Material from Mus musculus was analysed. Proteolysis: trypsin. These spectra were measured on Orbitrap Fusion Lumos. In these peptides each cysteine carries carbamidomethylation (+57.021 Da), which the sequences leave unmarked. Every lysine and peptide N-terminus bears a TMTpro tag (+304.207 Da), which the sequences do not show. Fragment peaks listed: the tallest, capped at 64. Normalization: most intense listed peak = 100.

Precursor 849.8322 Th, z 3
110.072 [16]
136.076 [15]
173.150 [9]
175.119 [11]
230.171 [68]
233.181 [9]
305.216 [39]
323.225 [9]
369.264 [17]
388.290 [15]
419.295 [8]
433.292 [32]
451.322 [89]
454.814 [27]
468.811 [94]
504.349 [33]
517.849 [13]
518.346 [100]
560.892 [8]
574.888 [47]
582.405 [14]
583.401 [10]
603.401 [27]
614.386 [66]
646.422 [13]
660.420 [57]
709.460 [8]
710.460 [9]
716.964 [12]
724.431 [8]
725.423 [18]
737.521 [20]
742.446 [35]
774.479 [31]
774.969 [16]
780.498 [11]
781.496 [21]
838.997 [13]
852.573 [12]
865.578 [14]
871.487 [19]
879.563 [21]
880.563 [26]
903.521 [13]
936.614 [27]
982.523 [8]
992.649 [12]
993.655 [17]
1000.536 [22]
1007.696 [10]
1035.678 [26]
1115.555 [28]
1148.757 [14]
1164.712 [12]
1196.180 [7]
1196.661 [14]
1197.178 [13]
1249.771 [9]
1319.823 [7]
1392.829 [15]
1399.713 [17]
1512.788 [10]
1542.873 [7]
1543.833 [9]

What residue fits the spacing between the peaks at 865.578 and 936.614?
Gap of 71.036 observed, consistent with residue mass 71.037 for alanine (A).

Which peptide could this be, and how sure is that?
KQAVIGNLDEEQYK, probability 99%

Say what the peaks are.
136.08  Imm-Y
305.22  tag ion
369.26  b1++
433.29  b2++
451.32  y1
468.81  b3++
518.35  b4++
574.89  b5++
603.40  b6++
614.39  y2
660.42  b7++
716.96  b8++
724.43  y3-H2O
725.42  y3-NH3
737.52  b1
742.45  y3
774.48  b9++
839.00  b10++
865.58  b2
871.49  y4
903.52  b11++
936.61  b3
982.52  y5-H2O
1000.54  y5
1007.70  a4
1035.68  b4
1115.56  y6
1148.76  b5
1319.82  b7
1399.71  y9
1512.79  y10

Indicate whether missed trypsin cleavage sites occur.
missed=1; after K1.

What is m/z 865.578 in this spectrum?
The peak at m/z 865.578 is assigned to b2, which represents the first 2 residues (KQ), charge 1+.